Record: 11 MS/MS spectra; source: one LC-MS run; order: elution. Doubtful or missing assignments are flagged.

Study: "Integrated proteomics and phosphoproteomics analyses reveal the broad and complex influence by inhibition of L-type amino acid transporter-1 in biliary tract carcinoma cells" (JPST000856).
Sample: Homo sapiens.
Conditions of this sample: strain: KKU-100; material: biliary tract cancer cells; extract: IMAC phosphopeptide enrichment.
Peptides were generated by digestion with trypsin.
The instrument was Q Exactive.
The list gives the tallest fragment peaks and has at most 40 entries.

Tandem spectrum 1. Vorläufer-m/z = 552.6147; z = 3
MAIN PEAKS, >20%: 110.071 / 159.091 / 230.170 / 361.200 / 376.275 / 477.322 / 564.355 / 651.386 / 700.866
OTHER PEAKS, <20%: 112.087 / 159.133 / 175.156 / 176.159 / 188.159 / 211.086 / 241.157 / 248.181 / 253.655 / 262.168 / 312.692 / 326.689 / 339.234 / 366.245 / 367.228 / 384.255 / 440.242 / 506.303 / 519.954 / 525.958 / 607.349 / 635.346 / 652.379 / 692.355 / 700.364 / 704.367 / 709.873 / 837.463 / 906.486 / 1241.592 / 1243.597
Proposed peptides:
- (tmt)-HRES(ph)WSSTK(tmt) | confident, 99%
Fragment assignments: 110.071 [immonium H]; 112.087 [immonium R-NH3]; 159.091 [immonium W]; 230.170 [whole tag]; 253.655 [b2-NH3++]; 262.168 [b2++]; 326.689 [b3++]; 339.234 [a1]; 361.200 [b4-H3PO4++]; 367.228 [b1]; 376.275 [y1]; 477.322 [y2]; 506.303 [b2-NH3]; 519.954 [parent-H3PO4+++]; 564.355 [y3]; 635.346 [b3-NH3]; 651.386 [y4]; 837.463 [y5]; 906.486 [y6-H3PO4]

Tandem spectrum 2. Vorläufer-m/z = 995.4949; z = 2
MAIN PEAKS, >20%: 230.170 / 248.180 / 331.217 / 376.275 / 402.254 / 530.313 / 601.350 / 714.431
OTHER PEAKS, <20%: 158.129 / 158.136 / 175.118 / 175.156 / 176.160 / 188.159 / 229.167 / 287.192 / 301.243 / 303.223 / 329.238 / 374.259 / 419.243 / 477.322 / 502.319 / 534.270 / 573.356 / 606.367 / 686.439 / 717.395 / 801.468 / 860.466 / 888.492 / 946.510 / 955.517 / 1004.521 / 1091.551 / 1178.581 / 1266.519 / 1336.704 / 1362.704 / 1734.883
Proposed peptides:
- (tmt)-TAQALSSGSGS(ph)QETK(tmt) | leaning, 70%
- (tmt)-TAQALSSGS(ph)GSQETK(tmt) | doubtful, 30%
Fragment assignments (best match): 230.170 [whole tag]; 303.223 [a1]; 331.217 [b1]; 374.259 [a2]; 376.275 [y1]; 402.254 [b2]; 477.322 [y2]; 502.319 [a3]; 530.313 [b3]; 573.356 [a4]; 601.350 [b4]; 606.367 [y3]; 686.439 [a5]; 714.431 [b5]; 717.395 [y4-NH3]; 801.468 [b6]; 860.466 [y6-H3PO4]; 888.492 [b7]; 946.510 [parent-H3PO4++]; 1004.521 [y8-H3PO4]; 1091.551 [y9-H3PO4]; 1178.581 [y10-H3PO4]; 1362.704 [y12-H3PO4]

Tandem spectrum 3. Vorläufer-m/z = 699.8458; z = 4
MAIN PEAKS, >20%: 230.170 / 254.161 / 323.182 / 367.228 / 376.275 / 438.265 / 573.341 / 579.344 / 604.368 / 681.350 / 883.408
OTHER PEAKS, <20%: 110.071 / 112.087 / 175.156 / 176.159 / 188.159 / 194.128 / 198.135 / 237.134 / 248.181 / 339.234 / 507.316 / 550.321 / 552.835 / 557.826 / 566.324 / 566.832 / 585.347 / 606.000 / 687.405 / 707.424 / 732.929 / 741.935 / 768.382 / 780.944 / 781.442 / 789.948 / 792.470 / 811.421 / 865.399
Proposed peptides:
- (tmt)-HAQDSDPRS(ph)PTLGIART(ph)PMK(tmt) | leaning, 75%
- (tmt)-HAQDSDPRSPT(ph)LGIART(ph)PMK(tmt) | doubtful, 15%
- (tmt)-HAQDSDPRS(ph)PT(ph)LGIARTPMK(tmt) | doubtful, 5%
Fragment assignments (best match): 110.071 [immonium H]; 112.087 [immonium R-NH3]; 230.170 [whole tag]; 254.161 [y2++]; 339.234 [a1]; 367.228 [b1]; 376.275 [y1]; 438.265 [b2]; 507.316 [y2]; 566.324 [b3]; 604.368 [y3]; 681.350 [b4]; 687.405 [y4-H3PO4]; 768.382 [b5]; 865.399 [b6-H2O]; 883.408 [b6]

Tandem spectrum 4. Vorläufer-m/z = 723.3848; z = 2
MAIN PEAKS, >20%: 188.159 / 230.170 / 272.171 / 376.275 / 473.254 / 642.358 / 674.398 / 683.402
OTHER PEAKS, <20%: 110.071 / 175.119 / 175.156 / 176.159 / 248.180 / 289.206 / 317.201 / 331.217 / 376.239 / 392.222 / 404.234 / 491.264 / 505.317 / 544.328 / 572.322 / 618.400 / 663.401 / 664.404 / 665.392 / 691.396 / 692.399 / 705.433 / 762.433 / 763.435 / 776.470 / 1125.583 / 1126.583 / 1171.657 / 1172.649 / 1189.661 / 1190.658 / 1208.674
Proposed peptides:
- (tmt)-SSS(ph)VASLEK(tmt) | fairly confident, 95%
Fragment assignments: 230.170 [whole tag]; 289.206 [a1]; 317.201 [b1]; 376.239 [a2]; 376.275 [y1]; 404.234 [b2]; 473.254 [b3-H3PO4]; 505.317 [y2]; 572.322 [b4-H3PO4]; 618.400 [y3]; 674.398 [parent-H3PO4++]; 705.433 [y4]; 776.470 [y5]

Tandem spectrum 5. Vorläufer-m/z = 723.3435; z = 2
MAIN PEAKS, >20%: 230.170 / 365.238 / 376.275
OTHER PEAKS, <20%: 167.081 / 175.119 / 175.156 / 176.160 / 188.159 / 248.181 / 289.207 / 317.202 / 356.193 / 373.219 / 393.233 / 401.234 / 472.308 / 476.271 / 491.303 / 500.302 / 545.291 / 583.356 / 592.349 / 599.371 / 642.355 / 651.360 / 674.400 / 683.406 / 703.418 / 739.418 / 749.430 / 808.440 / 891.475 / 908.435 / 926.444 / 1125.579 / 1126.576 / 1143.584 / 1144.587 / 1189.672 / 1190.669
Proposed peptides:
- (tmt)-YM(ox)S(ph)FTDK(tmt) | confident, 99%
Fragment assignments: 230.170 [whole tag]; 365.238 [a1]; 376.275 [y1]; 393.233 [b1]; 476.271 [b2-CH4SO]; 491.303 [y2]; 592.349 [y3]; 739.418 [y4]; 808.440 [y5-H3PO4]

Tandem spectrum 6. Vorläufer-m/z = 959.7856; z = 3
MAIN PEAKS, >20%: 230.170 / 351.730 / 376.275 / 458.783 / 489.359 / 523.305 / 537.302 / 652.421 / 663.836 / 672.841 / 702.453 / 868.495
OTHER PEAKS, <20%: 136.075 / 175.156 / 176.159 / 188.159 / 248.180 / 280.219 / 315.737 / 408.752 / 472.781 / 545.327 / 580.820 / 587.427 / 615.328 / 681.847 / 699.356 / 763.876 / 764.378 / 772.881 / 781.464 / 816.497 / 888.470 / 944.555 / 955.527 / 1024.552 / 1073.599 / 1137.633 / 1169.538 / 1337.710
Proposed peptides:
- (tmt)-K(tmt)DNQESS(ph)DAELS(ph)SSEYIK(tmt) | fairly confident, 90%
- (tmt)-K(tmt)DNQES(ph)SDAELS(ph)SSEYIK(tmt) | doubtful, 5%
Fragment assignments (best match): 136.075 [immonium Y]; 230.170 [whole tag]; 351.730 [b2++]; 376.275 [y1]; 408.752 [b3++]; 472.781 [b4++]; 489.359 [y2]; 537.302 [b5++]; 580.820 [b6++]; 587.427 [b1]; 615.328 [b7-H3PO4++]; 652.421 [y3]; 672.841 [b8-H3PO4++]; 702.453 [b2]; 772.881 [b10-H3PO4++]; 781.464 [y4]; 816.497 [b3]; 868.495 [y5]; 944.555 [b4]; 955.527 [y6]; 1024.552 [y7-H3PO4]; 1073.599 [b5]; 1137.633 [y8-H3PO4]; 1337.710 [y10-H3PO4]

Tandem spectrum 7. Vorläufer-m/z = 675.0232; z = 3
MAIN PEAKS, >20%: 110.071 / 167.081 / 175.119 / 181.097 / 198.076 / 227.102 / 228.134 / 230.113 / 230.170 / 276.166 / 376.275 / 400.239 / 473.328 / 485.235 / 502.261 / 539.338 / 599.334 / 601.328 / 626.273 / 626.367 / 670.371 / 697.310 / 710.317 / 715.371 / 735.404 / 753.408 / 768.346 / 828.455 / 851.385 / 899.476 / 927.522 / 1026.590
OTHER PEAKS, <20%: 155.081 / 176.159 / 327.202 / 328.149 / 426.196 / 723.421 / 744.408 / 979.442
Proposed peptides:
- (tmt)-ST(ph)QAATQVVLNVPETR | leaning, 65%
- (tmt)-S(ph)TQAATQVVLNVPETR | doubtful, 25%
Fragment assignments (best match): 175.119 [y1]; 227.102 [int PE]; 228.134 [int QV]; 230.113 [int TQ]; 230.170 [whole tag]; 276.166 [y2]; 327.202 [int QVV]; 328.149 [int PET]; 400.239 [b2-H3PO4]; 485.235 [y4-NH3]; 502.261 [y4]; 599.334 [b4-H3PO4]; 601.328 [y5]; 626.273 [b3]; 670.371 [b5-H3PO4]; 697.310 [b4]; 715.371 [y6]; 768.346 [b5]; 828.455 [y7]; 851.385 [b6-H2O]; 899.476 [b7-H3PO4]; 927.522 [y8]; 979.442 [b7-H2O]; 1026.590 [y9]

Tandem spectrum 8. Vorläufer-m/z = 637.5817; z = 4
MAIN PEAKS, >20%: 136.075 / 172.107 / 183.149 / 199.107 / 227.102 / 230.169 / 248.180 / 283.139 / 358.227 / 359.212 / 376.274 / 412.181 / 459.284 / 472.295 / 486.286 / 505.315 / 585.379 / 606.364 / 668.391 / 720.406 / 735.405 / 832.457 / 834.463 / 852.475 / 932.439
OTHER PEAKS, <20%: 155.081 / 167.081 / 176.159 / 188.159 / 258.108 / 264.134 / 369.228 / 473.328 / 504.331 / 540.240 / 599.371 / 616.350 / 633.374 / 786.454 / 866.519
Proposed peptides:
- (tmt)-QQLS(ph)PSPGQEAGILPETEK(tmt) | fairly confident, 95%
Fragment assignments: 230.169 [whole tag]; 258.108 [int EAG]; 283.139 [int PGQ]; 358.227 [b1]; 376.274 [y1]; 412.181 [int PGQE]; 486.286 [b2]; 505.315 [y2]; 540.240 [int PGQEAG]; 599.371 [b3]; 606.364 [y3]; 668.391 [b4-H3PO4]; 735.405 [y4]; 832.457 [y5]; 852.475 [b6-H3PO4]; 932.439 [b6-H2O]

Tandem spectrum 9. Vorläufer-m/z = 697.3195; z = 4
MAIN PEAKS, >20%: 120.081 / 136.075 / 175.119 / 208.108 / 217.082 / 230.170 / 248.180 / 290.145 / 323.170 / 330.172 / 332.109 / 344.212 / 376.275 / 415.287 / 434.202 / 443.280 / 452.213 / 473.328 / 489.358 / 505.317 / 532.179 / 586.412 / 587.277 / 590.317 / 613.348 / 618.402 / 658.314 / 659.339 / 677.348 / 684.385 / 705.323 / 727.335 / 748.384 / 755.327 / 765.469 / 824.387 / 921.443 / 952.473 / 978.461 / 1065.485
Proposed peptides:
- (tmt)-NVM(ox)SAFGLTDDQVSGPPS(ph)APAEDR | confident, 99%
Fragment assignments: 120.081 [immonium F]; 175.119 [y1]; 217.082 [int TD]; 230.170 [whole tag]; 290.145 [y2]; 332.109 [int TDD]; 344.212 [b1]; 415.287 [a2]; 443.280 [b2]; 587.277 [y5]; 590.317 [b3]; 613.348 [b4-CH4SO]; 658.314 [y6]; 659.339 [b4-H2O]; 677.348 [b4]; 684.385 [b5-CH4SO]; 727.335 [y7-H3PO4]; 748.384 [b5]; 824.387 [y8-H3PO4]; 921.443 [y9-H3PO4]; 952.473 [b7]; 978.461 [y10-H3PO4]; 1065.485 [y11-H3PO4]

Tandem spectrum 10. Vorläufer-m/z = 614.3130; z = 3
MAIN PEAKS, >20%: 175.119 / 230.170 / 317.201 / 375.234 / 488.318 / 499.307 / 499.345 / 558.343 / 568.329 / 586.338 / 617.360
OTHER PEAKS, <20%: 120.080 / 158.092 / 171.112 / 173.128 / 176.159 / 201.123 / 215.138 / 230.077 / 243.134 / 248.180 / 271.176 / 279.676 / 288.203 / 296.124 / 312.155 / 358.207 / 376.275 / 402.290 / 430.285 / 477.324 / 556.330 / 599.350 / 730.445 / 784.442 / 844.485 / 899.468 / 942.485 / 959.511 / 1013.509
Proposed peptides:
- (tmt)-SLSS(ph)PTDNLELSLR | tentative, 50%
- (tmt)-SLS(ph)SPTDNLELSLR | tentative, 45%
Fragment assignments (best match): 158.092 [y1-NH3]; 173.128 [int LS-CO]; 175.119 [y1]; 201.123 [int LS]; 215.138 [int LE-CO]; 230.077 [int DN]; 230.170 [whole tag]; 243.134 [int LE]; 271.176 [y2-NH3]; 288.203 [y2]; 317.201 [b1]; 358.207 [y3-NH3]; 375.234 [y3]; 402.290 [a2]; 430.285 [b2]; 488.318 [y4]; 499.307 [b3-H2O]; 586.338 [b4-H3PO4]; 599.350 [y5-H2O]; 617.360 [y5]; 730.445 [y6]; 784.442 [b6-H3PO4]; 844.485 [y7]; 899.468 [b7-H3PO4]; 942.485 [y8-NH3]; 959.511 [y8]; 1013.509 [b8-H3PO4]

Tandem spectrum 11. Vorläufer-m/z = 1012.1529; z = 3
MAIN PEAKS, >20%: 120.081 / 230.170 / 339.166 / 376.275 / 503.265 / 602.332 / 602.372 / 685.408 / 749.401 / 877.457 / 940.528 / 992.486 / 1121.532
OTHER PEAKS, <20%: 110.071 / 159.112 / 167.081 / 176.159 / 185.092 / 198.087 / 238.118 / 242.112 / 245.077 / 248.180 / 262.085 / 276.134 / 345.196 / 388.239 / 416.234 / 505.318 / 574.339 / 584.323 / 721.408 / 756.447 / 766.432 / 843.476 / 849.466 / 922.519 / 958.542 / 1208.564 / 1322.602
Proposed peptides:
- (tmt)-DASVFQDESNM(ox)SVLDIPSAT(ph)PEK(tmt) | confident, 98%
Fragment assignments: 120.081 [immonium F]; 167.081 [int PS-H2O]; 185.092 [int PS]; 230.170 [whole tag]; 245.077 [int DE]; 262.085 [int NM(ox)]; 276.134 [int FQ]; 345.196 [b1]; 376.275 [y1]; 388.239 [a2]; 416.234 [b2]; 503.265 [b3]; 505.318 [y2]; 574.339 [a4]; 584.323 [b4-H2O]; 602.332 [b4]; 602.372 [y3]; 685.408 [y4-H3PO4]; 721.408 [a5]; 749.401 [b5]; 756.447 [y5-H3PO4]; 843.476 [y6-H3PO4]; 849.466 [a6]; 877.457 [b6]; 940.528 [y7-H3PO4]; 992.486 [b7]; 1121.532 [b8]; 1208.564 [b9]; 1322.602 [b10]